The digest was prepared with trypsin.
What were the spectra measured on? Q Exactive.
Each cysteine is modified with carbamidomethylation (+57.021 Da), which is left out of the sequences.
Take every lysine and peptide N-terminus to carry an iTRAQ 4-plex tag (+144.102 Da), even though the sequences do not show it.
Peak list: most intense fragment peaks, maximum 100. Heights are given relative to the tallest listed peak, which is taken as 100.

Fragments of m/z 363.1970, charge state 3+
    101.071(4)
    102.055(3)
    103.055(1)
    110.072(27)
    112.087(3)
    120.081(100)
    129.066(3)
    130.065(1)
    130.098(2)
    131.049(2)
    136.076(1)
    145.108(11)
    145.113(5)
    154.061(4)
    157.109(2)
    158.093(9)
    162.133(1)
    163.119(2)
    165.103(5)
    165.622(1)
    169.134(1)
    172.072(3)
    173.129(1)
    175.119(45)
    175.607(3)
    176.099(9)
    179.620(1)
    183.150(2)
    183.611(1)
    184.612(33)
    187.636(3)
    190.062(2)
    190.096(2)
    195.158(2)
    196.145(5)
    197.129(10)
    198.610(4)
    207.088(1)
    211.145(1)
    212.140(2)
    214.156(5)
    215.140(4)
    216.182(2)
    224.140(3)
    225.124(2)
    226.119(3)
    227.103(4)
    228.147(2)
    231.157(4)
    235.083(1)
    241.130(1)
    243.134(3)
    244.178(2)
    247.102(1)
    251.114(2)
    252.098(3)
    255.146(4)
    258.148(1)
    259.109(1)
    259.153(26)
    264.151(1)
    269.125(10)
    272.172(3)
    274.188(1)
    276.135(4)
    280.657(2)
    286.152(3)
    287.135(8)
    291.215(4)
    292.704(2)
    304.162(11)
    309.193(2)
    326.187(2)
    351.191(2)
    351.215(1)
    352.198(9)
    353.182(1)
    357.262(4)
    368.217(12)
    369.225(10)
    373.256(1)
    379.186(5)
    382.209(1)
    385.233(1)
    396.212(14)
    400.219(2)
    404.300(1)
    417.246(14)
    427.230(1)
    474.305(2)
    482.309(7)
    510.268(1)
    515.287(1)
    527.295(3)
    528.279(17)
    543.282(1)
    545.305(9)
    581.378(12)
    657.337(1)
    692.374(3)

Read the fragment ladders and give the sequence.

Precursor neutral mass is 1086.569 Da (m/z 363.1970, charge state 3+).

Start at 19.018 (water plus a proton) and follow the y series from the C-terminus:
y1 175.119: +156.101 = R
y2 304.162: +129.043 = E
y3 417.246: +113.084 = L/I
y4 545.305: +128.059 = Q
y5 692.374: +147.069 = F
Step from the last y ion to MH+: 395.20 = a gap that may be H + N, after taking off the terminal +144.10 (this step gives no order)

Starting from a proton (1.007), the b series reads from the N-terminus:
b1 259.153: +258.146 = N with the terminal +144.10
b2 396.212: +137.059 = H
b3 543.282: +147.070 = F

NHFQIER matches; calculated mass 1086.569 Da. Telling L from I takes more than these masses.

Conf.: 99%
Assignments: 101.071 -> immonium Q | 102.055 -> immonium E | 110.072 -> immonium H | 112.087 -> immonium R-NH3 | 120.081 -> immonium F | 145.108 -> whole tag | 157.109 -> y1-H2O | 158.093 -> y1-NH3 | 175.119 -> y1 | 190.096 -> b2-NH3 2+ | 198.610 -> b2 2+ | 215.140 -> internal-IE-CO | 225.124 -> internal-IE-H2O | 231.157 -> a1 | 243.134 -> internal-IE | 259.153 -> b1 | 264.151 -> y4-H2O 2+ | 276.135 -> internal-FQ | 286.152 -> y2-H2O | 287.135 -> y2-NH3 | 304.162 -> y2 | 368.217 -> a2 | 379.186 -> b2-NH3 | 396.212 -> b2 | 400.219 -> y3-NH3 | 417.246 -> y3 | 515.287 -> a3 | 527.295 -> y4-H2O | 528.279 -> y4-NH3 | 543.282 -> b3 | 545.305 -> y4 | 692.374 -> y5